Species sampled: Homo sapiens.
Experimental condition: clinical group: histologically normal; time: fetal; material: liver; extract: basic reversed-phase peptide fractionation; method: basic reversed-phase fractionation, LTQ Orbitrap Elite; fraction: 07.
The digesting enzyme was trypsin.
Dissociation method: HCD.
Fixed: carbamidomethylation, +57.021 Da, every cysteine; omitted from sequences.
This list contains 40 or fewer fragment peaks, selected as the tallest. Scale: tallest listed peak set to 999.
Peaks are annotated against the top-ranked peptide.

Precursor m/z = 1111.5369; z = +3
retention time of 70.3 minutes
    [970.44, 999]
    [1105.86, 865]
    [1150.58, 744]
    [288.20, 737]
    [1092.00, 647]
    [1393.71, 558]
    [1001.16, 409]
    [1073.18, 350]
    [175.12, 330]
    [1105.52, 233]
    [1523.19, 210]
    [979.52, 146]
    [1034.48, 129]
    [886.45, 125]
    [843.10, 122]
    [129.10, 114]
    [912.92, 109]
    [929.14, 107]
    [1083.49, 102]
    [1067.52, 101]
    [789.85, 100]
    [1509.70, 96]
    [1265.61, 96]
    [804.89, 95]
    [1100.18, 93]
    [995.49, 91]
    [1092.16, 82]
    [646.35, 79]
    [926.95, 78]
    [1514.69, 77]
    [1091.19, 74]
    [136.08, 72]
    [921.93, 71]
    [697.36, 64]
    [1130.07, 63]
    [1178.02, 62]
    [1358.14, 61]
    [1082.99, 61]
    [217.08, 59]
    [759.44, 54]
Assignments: 136.08 imm(Y), 175.12 y1+, 217.08 b2+, 288.20 y2+, 646.35 y6+, 697.36 y13++, 759.44 y7+, 789.85 b13++, 912.92 b15++, 970.44 b16++, 979.52 y9+, 1001.16 y26+++, 1034.48 b17++, 1073.18 y28+++, 1082.99 b18-H2O++, 1083.49 b18-NH3++, 1092.00 b18++, 1105.52 precursor-H2O+++, 1105.86 precursor-NH3+++, 1150.58 y11+, 1265.61 y12+, 1393.71 y13+, 1523.19 b27++
Likeliest peptide: DTDSEEEIREAFRVFDKDGNGYISAAELR, probability 0.90
PTMs: none | Elemental formula: C142H218N40O53 | Intensity explained: 83% | Bonds covered: 13 of 28 | Observed mass: 3331.589 Da | Residues the ladder does not order: S4-R13, V14-F15, G19-N20, G21-Y22, S24-E27